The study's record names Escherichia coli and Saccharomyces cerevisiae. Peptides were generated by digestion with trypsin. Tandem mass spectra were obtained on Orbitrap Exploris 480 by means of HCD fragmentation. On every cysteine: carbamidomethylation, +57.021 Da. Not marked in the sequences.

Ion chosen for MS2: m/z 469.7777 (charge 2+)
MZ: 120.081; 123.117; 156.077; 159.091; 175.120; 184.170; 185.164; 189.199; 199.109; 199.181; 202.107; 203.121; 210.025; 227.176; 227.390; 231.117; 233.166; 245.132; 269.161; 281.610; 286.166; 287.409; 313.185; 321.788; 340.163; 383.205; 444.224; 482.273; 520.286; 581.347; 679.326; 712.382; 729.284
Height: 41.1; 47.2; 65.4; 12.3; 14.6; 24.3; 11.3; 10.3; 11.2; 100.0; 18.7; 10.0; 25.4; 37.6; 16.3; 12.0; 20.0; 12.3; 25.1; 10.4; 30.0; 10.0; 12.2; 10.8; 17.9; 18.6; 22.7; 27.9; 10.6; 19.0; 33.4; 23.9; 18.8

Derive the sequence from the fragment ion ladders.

At charge 2+, a precursor m/z of 469.7777 gives a neutral mass of 937.541 Da.

Start at 19.018 (water plus a proton) and follow the y series from the C-terminus:
y1 156.077: +137.059 = H
y2 269.161: +113.084 = L/I
y3 383.205: +114.044 = N
y4 482.273: +99.068 = V
y5 581.347: +99.074 = V
y6 712.382: +131.035 = M
Subtract the last y ion from the whole peptide (MH+): 226.17 = perhaps L/I + L/I

These singly charged ions give only part of the sequence: [226.17]MVVNLH. Leu and Ile weigh the same, so both are written L.

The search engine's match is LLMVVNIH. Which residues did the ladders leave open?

LL accounts for the 226.17 gap (calc. 226.168).
Calculated mass 937.542 Da; observed 937.541 Da.

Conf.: 99%
Identified fragments: y1+ = 156.077, y2+ = 269.161, y3+ = 383.205, y4+ = 482.273, y5+ = 581.347, y6+ = 712.382, b2+ = 227.176, a2+ = 199.181, int. MV-CO = 203.121, int. MV = 231.117, int. LM = 245.132, int. VVN = 313.185